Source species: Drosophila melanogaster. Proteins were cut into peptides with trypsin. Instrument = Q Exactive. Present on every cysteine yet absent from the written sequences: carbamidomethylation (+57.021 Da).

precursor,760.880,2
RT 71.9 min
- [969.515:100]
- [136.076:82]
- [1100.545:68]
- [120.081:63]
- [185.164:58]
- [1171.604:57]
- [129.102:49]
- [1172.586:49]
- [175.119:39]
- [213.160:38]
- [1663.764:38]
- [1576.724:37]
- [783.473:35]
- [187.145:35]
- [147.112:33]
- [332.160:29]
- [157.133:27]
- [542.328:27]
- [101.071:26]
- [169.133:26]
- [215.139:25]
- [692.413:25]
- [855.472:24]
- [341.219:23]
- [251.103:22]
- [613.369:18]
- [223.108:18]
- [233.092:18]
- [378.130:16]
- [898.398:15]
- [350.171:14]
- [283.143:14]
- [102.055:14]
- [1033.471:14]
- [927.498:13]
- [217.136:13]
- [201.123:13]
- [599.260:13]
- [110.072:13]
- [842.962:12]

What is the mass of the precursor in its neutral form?
The value is 1519.745 Da, the product of (m/z − 1.00728) and 2.

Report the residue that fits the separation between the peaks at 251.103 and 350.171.
The difference is 99.068, which corresponds to valine (V), residue mass 99.068.

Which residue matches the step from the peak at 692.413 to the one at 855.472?
The two peaks differ by 163.059; this matches tyrosine (Y), residue mass 163.063.

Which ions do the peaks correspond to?
y1: 175.119
y5: 692.413
y6: 855.472
y7: 969.515
y9: 1171.604
b2: 251.103
b3: 350.171
b2-H2O: 233.092
b3-H2O: 332.160
a2: 223.108
immonium Q: 101.071
immonium Y: 136.076

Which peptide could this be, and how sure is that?
YSVAMNYQYLIR
Probability correct: 0.99

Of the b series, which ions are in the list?
b2 and b3.